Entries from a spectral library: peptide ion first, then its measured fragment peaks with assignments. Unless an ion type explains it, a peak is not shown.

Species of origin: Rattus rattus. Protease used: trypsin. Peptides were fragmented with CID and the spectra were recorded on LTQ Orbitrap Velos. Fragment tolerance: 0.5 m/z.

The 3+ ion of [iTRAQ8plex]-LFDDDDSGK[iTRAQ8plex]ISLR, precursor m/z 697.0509
375.28/92 = y3
418.32/268 = b1
488.29/91 = y4
532.92/999 = y7++
565.36/123 = b2
590.42/575 = y8++
647.74/238 = y9++
705.65/139 = y10++
795.47/254 = b4
796.50/114 = b4 13C
836.43/269 = y12++
910.50/274 = b5
911.52/114 = b5 13C
1025.50/360 = b6
1026.51/185 = b6 13C
How sure: 0.99

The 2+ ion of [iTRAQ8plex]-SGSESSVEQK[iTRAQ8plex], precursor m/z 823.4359
451.42/585 = y1
561.45/340 = y2-H2O
562.40/680 = y2-NH3
563.48/326 = y2-NH3 13C
579.51/448 = y2
665.47/656 = b4
691.53/316 = y3-NH3
708.53/482 = y3
752.50/390 = b5
894.66/470 = y5
920.59/646 = b7-H2O
938.60/445 = b7
981.63/775 = y6
982.61/305 = y6 13C
1067.62/999 = b8
1068.59/522 = b8 13C
1195.59/608 = b9
1196.69/335 = b9 13C
1254.65/558 = y9
1255.65/319 = y9 13C
How sure: 0.90

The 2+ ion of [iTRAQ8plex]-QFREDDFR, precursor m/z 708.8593
305.25/60 = y2-NH3
322.29/746 = y2
433.36/29 = b1
437.35/64 = y3
552.24/32 = y4
681.31/23 = y5
865.61/35 = b4
980.62/179 = b5
981.62/62 = b5 13C
1077.66/60 = b6-H2O
1095.61/999 = b6
1096.61/242 = b6 13C
1242.63/26 = b7
How sure: 0.99

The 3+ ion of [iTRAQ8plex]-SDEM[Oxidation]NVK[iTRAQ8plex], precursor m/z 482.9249
383.38/34 = b4-H2O++
392.37/91 = b1
406.52/24 = y4++
449.43/123 = b5++
451.42/999 = y1
452.41/104 = y1 13C
498.89/771 = b6++
507.30/51 = b2
550.43/45 = y2
636.38/50 = b3
647.42/24 = y3-NH3
664.53/36 = y3
783.44/43 = b4
880.43/26 = b5-NH3
897.48/89 = b5
898.47/31 = b5 13C
How sure: 0.90

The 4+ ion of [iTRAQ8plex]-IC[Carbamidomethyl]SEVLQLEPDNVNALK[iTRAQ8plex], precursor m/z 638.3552
375.22/109 = y4++
418.39/132 = b1
447.43/303 = b5++
451.40/999 = y1
452.42/194 = y1 13C
503.90/439 = b6++
564.41/460 = y2
565.46/125 = y2 13C
588.05/861 = y8++
652.69/660 = y9++
689.10/433 = b9++
708.86/228 = y10++
749.57/339 = y4
773.11/349 = y11++
794.48/327 = b4
829.71/114 = y12++
893.55/659 = b5
894.52/215 = b5 13C
901.76/163 = b13++
994.37/289 = b15++
1006.58/165 = b6
1007.63/100 = b6 13C
1134.57/186 = b7
1135.72/102 = b7 13C
How sure: 0.99